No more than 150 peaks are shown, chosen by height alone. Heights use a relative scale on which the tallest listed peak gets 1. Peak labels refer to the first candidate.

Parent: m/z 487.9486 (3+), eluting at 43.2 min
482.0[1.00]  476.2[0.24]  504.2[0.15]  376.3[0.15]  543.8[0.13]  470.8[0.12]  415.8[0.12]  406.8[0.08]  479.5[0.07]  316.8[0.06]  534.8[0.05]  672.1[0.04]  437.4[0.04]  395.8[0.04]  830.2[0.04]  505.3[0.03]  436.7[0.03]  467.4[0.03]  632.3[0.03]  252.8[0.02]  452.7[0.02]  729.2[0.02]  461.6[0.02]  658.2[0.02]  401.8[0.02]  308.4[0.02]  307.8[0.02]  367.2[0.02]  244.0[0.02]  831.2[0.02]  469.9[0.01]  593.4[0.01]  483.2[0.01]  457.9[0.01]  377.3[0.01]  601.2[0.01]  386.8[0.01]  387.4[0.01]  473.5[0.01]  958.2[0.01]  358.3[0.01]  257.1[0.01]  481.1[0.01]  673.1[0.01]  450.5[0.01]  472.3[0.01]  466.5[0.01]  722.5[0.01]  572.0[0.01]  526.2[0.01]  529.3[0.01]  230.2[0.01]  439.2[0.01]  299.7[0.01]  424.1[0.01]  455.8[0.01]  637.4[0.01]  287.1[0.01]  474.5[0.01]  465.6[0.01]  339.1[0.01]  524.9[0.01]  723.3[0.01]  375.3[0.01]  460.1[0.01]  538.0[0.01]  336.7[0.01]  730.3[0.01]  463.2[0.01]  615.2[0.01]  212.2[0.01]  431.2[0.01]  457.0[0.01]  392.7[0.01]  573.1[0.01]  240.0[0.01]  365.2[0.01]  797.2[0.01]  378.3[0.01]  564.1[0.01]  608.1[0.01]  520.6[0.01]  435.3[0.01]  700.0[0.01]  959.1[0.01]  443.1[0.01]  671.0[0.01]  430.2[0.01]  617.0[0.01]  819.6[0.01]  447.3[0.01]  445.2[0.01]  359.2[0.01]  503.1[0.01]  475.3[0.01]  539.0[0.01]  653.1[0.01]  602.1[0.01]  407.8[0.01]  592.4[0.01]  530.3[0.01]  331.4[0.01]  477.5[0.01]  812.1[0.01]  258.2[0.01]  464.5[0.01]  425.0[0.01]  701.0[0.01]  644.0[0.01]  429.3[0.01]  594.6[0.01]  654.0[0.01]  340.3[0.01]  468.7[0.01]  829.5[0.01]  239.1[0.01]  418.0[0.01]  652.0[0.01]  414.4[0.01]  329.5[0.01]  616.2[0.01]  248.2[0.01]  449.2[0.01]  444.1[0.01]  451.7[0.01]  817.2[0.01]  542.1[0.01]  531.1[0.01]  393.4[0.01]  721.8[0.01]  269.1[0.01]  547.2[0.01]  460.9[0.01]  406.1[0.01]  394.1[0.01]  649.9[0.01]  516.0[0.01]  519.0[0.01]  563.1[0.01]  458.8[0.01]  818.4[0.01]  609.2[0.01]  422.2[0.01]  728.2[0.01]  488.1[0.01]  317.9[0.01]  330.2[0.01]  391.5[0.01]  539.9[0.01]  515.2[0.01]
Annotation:
  376.3 y1 +K[TMT6plex]
  504.2 y2 +Q
  252.8 y2(2+)
  632.3 y3 +Q
  316.8 y3(2+)
  395.8 y5(2+) +GT
  672.1 b4
  729.2 b5 +G
  830.2 b6 +T
  415.8 b6(2+)
  543.8 b8(2+) +QQ
  406.8 b6-H2O(2+)
  470.8 b7-H2O(2+)
  534.8 b8-H2O(2+)
  482.0 parent-H2O(3+)
  377.3 y1+i
  505.3 y2+i
  673.1 b4+i
  730.3 b5+i
  831.2 b6+i
Sequence: [TMT6plex]-EELAGTQQK[TMT6plex]
Estimated confidence: 0.99
Modified residues: a TMT 6/10/11-plex tag on the N-terminus and a TMT 6/10/11-plex tag on K9; Error: -0.1 ppm; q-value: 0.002; Taxon: Mus musculus; Residues whose order the peaks leave open: E1-A4

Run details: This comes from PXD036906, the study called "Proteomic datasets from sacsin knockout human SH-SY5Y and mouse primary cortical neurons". This one is from Mus musculus. The peptides come from proteins digested with trypsin. MS2 fragmentation method: CID. Expect fragment mass errors of up to 0.5 m/z.